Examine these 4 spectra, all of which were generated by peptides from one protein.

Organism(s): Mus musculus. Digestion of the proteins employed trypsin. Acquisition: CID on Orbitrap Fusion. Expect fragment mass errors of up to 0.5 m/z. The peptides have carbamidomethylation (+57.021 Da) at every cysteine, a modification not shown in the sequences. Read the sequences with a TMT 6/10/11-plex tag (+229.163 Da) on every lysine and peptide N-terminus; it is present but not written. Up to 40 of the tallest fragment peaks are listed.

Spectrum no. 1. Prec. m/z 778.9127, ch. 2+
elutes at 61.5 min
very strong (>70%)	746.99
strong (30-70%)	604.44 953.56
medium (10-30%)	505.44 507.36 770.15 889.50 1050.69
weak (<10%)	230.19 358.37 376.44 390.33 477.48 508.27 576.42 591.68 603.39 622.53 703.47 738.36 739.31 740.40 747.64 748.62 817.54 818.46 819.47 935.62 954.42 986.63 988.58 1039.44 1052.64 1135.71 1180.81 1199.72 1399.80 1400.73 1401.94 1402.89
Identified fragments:
376.44 y1 +K
507.36 y2 +M
622.53 y3 +D
953.56 y6 +PM(+15.99)S
1052.64 y7 +V
1199.72 y8 +F
505.44 b2 +QF
604.44 b3 +V
935.62 b6 +PM(+15.99)S
1050.69 b7 +D
576.42 a3
770.15 p-H2O++
508.27 y2 13C
954.42 y6 13C
Candidate: QFVPM(+15.99)SDMK (almost certain, 99%)

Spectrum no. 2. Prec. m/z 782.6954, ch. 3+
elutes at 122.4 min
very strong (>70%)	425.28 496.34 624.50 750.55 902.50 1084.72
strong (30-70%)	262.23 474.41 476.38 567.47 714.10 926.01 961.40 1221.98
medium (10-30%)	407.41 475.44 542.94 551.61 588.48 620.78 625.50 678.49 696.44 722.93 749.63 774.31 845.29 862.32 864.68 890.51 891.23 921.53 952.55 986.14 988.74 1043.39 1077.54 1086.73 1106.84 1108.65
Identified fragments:
262.23 y2 +SR
425.28 y3 +Y
496.34 y4 +A
567.47 y5 +A
624.50 y6 +G
902.50 y8 +DY
474.41 b2 +MI
588.48 b3 +N
864.68 b5 +EF
921.53 b6 +G
1084.72 b7 +Y
722.93 b10++ +CSL
862.32 b12++ +DY
890.51 b13++ +G
926.01 b14++ +A
961.40 b15++ +A
1043.39 b16++ +Y
1086.73 b17++ +S
952.55 b15-H2O++
1077.54 b17-H2O++
542.94 y10-H2O++ or b7++
625.50 y6 13C
Candidate: MINEFGYCSLDYGAAYSR (almost certain, 99%)

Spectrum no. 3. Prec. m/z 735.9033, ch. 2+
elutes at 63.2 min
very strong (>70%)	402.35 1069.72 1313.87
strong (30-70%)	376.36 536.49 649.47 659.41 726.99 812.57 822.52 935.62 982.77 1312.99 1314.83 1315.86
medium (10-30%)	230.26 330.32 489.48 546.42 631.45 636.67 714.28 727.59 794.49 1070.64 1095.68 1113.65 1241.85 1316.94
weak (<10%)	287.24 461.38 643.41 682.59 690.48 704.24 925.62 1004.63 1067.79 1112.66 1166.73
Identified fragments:
376.36 y1 +K
536.49 y2 +C
649.47 y3 +L
812.57 y4 +Y
925.62 y5 +L
982.77 y6 +G
1069.72 y7 +S
287.24 b1 +G
402.35 b2 +D
489.48 b3 +S
546.42 b4 +G
659.41 b5 +L
822.52 b6 +Y
935.62 b7 +L
1095.68 b8 +C
1166.73 y8-H2O
461.38 a3
1067.79 a8
631.45 a5 or y3-H2O
794.49 a6 or y4-H2O
726.99 p-H2O++
1070.64 y7 13C
Candidate: GDSGLYLCK (almost certain, 99%)

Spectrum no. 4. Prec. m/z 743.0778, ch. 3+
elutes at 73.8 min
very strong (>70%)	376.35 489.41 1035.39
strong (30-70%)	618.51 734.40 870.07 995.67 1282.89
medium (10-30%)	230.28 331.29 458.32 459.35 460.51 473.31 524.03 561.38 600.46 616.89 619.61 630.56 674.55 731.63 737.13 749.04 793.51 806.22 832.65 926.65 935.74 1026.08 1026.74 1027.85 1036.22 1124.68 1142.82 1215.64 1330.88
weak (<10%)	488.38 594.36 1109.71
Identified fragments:
376.35 y1 +K
489.41 y2 +L
618.51 y3 +E
731.63 y4 +L
832.65 y5 +T
995.67 y6 +Y
1124.68 y7 +E
1282.89 y9 +TG
561.38 b3 +ETT
674.55 b4 +I
473.31 b6++ +RD
524.03 b7++ +T
616.89 b9++ +GE
749.04 b11++ +YT
870.07 b13++ +LE
600.46 y3-H2O
331.29 a1
737.13 p-H2O+++
619.61 y3 13C
Candidate: ETTIRDTGEYTLELK (almost certain, 99%)

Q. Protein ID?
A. Titin (Ttn, A2ASS6).